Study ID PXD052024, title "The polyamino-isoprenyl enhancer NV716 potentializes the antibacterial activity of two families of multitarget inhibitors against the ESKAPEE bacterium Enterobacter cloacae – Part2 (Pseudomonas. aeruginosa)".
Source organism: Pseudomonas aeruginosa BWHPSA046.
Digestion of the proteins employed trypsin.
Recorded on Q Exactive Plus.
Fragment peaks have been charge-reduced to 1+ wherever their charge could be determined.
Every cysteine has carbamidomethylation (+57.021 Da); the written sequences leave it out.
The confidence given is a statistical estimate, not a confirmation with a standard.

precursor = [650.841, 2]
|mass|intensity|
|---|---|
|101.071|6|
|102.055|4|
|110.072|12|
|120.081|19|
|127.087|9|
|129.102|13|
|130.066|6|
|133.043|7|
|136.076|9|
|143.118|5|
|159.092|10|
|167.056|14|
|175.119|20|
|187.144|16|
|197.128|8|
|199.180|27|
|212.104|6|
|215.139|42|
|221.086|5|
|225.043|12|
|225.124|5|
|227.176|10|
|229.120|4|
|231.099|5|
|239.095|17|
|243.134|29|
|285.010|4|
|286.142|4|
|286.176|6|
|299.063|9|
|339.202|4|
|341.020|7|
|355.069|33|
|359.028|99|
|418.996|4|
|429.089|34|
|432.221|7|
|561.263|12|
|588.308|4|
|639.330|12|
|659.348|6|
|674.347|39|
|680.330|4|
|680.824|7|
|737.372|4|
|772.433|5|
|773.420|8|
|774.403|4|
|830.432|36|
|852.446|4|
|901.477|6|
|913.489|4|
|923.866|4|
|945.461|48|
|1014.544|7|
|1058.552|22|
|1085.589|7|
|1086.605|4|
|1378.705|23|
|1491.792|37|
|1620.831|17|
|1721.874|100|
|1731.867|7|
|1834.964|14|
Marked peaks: 175.12 y1 +R, 432.22 y4 +EGA, 561.26 y5 +E, 674.35 y6 +L, 773.42 y7 +V, 830.43 y8 +G, 945.46 y9 +D, 1058.55 y10 +I, 243.13 b2 +EL, 225.12 b2-H2O, 102.06 a1, 215.14 a2, 286.14 internal-IDG
ID: ELIDGVLEEGAR, very high, 99%
Elemental formula: C55H93N15O21
Calculated monoisotopic mass: 1299.6670 Da
Backbone bonds with an ion: 8 of 11
Residues the ladder does not order: E1-L2, E9-A11